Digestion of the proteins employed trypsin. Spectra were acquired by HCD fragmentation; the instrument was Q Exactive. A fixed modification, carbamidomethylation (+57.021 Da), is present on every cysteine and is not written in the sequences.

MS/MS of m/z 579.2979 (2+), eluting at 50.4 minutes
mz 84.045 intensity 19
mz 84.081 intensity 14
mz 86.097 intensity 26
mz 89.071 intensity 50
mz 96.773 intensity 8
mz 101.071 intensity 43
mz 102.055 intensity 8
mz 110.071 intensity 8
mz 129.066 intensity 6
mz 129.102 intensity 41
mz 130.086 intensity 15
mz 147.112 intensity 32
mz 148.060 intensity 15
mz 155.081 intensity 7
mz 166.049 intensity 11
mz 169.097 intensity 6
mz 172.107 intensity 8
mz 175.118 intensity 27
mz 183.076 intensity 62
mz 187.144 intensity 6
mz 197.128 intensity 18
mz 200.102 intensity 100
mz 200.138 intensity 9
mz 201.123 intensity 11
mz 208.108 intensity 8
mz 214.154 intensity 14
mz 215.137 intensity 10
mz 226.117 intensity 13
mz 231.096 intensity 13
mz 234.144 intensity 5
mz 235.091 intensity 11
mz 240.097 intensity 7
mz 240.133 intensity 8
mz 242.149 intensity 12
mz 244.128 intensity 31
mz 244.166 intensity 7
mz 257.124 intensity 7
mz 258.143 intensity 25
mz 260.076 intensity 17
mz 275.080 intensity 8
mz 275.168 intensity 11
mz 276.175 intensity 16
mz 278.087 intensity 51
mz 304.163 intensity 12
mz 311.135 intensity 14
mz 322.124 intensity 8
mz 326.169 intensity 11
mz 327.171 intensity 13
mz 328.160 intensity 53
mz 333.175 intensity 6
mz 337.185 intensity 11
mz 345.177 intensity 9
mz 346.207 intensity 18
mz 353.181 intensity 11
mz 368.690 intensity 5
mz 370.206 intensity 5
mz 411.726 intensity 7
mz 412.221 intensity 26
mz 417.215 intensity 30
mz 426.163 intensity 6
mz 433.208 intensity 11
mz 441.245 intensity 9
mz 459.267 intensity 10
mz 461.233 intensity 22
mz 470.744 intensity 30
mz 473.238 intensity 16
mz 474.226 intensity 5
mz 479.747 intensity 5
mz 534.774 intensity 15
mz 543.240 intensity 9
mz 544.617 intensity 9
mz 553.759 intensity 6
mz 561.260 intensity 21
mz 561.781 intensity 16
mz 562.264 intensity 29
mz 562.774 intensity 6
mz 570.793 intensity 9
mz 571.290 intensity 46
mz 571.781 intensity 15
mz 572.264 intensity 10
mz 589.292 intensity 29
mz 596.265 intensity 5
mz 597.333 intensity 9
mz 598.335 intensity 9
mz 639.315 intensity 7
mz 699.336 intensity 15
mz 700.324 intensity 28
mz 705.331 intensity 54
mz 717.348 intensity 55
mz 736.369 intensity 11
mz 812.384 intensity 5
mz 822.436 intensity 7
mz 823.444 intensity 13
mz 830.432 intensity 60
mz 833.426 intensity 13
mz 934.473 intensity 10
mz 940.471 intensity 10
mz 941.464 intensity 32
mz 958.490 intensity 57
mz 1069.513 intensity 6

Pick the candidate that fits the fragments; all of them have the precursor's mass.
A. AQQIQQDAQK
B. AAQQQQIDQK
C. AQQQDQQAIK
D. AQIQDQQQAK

It is A, AQQIQQDAQK. Matches among the b and y ions: 13 for A, 2 for B, 6 for C and 8 for D.

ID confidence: very strong, 99%
Ions assigned: 84.05 (imm Q-NH3); 84.08 (imm K-NH3); 86.10 (imm L/I); 101.07 (imm Q); 129.10 (y1-H2O); 130.09 (y1-NH3); 147.11 (y1); 172.11 (a2); 183.08 (b2-NH3); 200.10 (b2); 214.15 (QI-CO internal); 242.15 (QI internal); 257.12 (QQ internal); 258.14 (y2-NH3); 275.17 (y2); 311.14 (b3-NH3); 328.16 (b3); 346.21 (y3); 370.21 (QQI internal); 441.25 (b4); 461.23 (y4); 470.74 (y8-H2O^2+); 479.75 (y8^2+); 534.77 (y9-H2O^2+); 572.26 (y5-NH3); 589.29 (y5); 699.34 (y6-H2O); 700.32 (y6-NH3); 717.35 (y6); 812.38 (b7); 830.43 (y7); 940.47 (y8-H2O); 941.46 (y8-NH3); 958.49 (y8); 1069.51 (y9-NH3)